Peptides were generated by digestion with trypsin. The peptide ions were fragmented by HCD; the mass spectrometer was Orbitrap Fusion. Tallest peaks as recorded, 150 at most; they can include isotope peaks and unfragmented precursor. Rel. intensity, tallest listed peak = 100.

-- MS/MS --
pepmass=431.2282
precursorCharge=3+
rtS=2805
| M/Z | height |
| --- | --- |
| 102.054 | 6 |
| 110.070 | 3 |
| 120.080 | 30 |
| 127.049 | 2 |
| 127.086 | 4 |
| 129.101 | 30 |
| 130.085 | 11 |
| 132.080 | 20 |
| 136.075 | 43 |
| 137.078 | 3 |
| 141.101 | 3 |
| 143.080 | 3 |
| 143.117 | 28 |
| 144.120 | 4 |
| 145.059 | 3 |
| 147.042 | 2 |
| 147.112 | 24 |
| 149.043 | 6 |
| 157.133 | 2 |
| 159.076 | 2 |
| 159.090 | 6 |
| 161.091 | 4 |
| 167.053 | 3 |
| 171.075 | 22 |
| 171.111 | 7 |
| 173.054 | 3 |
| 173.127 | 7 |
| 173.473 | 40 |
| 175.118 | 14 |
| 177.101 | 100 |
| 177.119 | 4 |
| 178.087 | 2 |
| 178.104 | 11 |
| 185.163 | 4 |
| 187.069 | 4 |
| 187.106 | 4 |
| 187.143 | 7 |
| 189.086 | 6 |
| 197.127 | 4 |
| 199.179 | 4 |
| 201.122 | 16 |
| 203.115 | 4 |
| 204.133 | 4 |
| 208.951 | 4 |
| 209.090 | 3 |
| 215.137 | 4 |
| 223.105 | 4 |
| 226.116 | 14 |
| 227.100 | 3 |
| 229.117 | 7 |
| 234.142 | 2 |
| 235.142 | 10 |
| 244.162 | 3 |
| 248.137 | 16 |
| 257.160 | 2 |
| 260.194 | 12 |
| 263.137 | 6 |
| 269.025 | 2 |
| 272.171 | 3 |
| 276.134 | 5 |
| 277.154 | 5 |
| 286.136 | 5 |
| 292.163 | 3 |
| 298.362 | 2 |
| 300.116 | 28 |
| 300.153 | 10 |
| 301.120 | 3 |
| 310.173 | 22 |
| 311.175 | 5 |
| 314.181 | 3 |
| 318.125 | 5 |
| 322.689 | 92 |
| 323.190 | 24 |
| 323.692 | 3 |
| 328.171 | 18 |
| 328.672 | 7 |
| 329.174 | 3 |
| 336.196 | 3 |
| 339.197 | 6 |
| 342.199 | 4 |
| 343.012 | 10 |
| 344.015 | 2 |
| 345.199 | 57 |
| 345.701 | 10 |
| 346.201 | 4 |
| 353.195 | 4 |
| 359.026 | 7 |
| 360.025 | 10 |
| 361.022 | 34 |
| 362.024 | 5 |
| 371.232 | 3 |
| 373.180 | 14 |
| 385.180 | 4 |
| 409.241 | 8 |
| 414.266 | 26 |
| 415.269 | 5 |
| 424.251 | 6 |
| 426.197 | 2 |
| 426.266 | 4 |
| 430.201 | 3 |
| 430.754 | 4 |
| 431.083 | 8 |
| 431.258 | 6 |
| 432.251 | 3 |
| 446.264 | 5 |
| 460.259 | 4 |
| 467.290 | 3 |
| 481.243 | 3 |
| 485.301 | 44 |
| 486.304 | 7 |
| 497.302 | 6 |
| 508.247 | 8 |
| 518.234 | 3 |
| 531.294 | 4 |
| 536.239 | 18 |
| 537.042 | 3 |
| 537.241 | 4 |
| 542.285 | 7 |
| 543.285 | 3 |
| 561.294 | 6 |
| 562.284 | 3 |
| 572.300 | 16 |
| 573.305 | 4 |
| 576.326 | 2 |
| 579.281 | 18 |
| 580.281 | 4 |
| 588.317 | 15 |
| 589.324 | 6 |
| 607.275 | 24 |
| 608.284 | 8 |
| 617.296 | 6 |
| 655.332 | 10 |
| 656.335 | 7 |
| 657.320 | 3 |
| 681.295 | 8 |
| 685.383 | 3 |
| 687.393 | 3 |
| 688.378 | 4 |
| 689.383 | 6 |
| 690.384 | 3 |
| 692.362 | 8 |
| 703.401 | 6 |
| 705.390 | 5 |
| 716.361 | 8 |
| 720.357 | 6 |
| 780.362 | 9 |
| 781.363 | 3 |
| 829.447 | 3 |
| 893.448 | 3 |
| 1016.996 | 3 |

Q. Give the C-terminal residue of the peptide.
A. The residue is lysine (K).

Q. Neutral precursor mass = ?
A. That works out to 1290.663 Da: (m/z − 1.00728) × 3.

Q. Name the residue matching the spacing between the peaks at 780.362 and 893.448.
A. Subtraction gives 113.086, which matches the residue mass of leucine or isoleucine (L/I) (113.084).

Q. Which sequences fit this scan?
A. VADLLVYM[+15.9949]HSK
Confidence: 99%

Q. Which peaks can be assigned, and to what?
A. 147.112 = y1, 234.142 = y2, 518.234 = y4, 681.295 = y5, 780.362 = y6, 893.448 = y7, 171.111 = b2, 286.136 = b3, 129.101 = y1-H2O, 130.085 = y1-NH3, 177.101 = y3-H2O^2+, 617.296 = y5-CH4SO, 716.361 = y6-CH4SO, 829.447 = y7-CH4SO, 143.117 = a2, 300.153 = internal ADL, 342.199 = internal DLL, 110.070 = immonium H, 136.075 = immonium Y, 137.078 = immonium Y 13C, 144.120 = a2 13C, 781.363 = y6 13C

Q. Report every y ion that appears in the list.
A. y1, y2, y4, y5, y6 and y7.